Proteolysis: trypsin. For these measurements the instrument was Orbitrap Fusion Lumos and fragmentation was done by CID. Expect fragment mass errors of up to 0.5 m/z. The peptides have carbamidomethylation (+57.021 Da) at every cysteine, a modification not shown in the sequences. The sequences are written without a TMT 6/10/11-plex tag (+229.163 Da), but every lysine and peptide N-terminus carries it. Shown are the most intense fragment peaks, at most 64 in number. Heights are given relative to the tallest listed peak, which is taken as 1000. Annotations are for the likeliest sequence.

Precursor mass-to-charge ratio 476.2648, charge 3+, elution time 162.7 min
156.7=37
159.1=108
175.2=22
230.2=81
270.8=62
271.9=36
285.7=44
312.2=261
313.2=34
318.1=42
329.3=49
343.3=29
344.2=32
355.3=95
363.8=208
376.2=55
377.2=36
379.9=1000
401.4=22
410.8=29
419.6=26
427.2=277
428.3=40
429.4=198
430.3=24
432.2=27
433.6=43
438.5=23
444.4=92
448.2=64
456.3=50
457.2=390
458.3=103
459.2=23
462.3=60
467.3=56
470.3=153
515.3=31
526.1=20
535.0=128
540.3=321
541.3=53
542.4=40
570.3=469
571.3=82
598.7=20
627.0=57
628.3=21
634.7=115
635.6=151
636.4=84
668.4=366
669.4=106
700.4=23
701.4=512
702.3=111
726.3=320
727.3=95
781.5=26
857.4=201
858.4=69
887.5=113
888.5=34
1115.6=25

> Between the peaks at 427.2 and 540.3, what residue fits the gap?
Taking the difference yields 113.1, in agreement with leucine or isoleucine (L/I), residue mass 113.1.

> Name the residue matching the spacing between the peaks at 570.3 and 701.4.
Gap 131.1: methionine (M), residue mass 131.0.

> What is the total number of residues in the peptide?
A total of 9 residues.

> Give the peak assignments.
y1: 175.2
y2: 312.2
y2++: 156.7
y3: 427.2
y4: 540.3
y4++: 270.8
y5: 726.3
y5++: 363.8
y6: 857.4
b1: 344.2
b2: 457.2
b3: 570.3
b4: 701.4
b5: 887.5
b5++: 444.4
b7: 1115.6
b8++: 627.0
y6++ or a2: 429.4
parent-H2O+++: 470.3
immonium W: 159.1
y3 iso1: 428.3
b2 iso1: 458.3
y4 iso1: 541.3
b3 iso1: 571.3
b4 iso1: 702.3
y5 iso1: 727.3
y6 iso1: 858.4
b5 iso1: 888.5

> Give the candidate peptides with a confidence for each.
NIIMWLDHR (very strong)

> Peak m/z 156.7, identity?
For m/z 156.7, the assignment is y2++: the last 2 residues (HR), charge 2+.

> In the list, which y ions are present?
y1, y2, y3, y4, y5 and y6.

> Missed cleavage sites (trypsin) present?
No missed cleavages.

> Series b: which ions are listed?
b1, b2, b3, b4, b5, b7 and b8.